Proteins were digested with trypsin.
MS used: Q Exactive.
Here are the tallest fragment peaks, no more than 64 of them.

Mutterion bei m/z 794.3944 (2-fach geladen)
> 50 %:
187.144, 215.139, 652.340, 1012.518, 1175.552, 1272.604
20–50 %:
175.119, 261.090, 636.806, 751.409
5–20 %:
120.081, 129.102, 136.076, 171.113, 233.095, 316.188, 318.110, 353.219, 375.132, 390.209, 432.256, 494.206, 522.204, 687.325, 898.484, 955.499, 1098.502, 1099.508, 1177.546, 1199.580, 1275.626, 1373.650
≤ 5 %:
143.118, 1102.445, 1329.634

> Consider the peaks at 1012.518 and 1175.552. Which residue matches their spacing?
Difference 163.034, in line with methionine (M) with dioxidation (residue mass 163.030).

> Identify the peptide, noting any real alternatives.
{"TITPM[+31.9898]GGFVGYGTVR": "very likely"}

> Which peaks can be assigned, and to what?
120.081 [immonium F], 136.076 [immonium Y], 175.119 [y1], 187.144 [a2], 215.139 [b2], 233.095 [PM[+31.9898]-CO internal], 261.090 [PM[+31.9898] internal], 316.188 [b3], 318.110 [PM[+31.9898]G internal], 375.132 [PM[+31.9898]GG internal], 432.256 [y4], 522.204 [PM[+31.9898]GGF internal], 636.806 [y12++], 652.340 [y6], 687.325 [y13++], 751.409 [y7], 898.484 [y8], 955.499 [y9], 1012.518 [y10], 1175.552 [y11], 1272.604 [y12], 1373.650 [y13]